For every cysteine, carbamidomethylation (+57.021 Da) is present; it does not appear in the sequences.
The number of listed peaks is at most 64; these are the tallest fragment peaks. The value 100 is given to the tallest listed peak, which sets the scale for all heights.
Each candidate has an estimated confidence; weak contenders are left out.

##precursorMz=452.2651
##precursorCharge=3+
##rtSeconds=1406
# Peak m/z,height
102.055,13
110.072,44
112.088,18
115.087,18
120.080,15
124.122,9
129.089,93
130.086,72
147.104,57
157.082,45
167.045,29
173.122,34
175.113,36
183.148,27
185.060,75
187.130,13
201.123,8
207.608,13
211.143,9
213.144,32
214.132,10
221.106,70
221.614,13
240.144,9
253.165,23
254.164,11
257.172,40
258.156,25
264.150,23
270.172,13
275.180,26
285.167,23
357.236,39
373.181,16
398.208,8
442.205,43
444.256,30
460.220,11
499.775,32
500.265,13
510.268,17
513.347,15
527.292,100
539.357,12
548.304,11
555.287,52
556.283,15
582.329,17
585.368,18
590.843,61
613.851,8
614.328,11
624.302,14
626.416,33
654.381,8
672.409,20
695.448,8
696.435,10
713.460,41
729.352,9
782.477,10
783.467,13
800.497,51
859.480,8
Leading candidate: RTDS(-h2o)LSSLRPIK
Confidence: favoured, 70%
Runners-up: RTD(-h2o)SLSSLRPIK [outside chance, 15%]
Too few site-determining ions to place the modification firmly.
From protein: Beta-crystallin B2 (Crybb2, P62696)
Position in protein: 90-101
Neutral mass: 1353.773 Da
Fragment ions (first sequence): immonium R-NH3 112.088, y1-NH3 130.086, b2-H2O 240.144, b2 258.156, y6++ 357.236, b3 373.181, b4 442.205, int SSLR 444.256, b9++ 499.775, y4 513.347, a5 527.292, b10++ 548.304, b5 555.287, y11-H2O++ 590.843, b6-H2O 624.302, y6-H2O 695.448, y6-NH3 696.435, y6 713.460, b7 729.352, y7-H2O 782.477, y7-NH3 783.467, y7 800.497

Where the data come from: Derived from Mus musculus. Sample details: strain: C57BL/6J; material: retina; extract: global proteome (no glycan enrichment). The peptides result from digestion with trypsin. Spectrometer: LTQ Orbitrap Velos.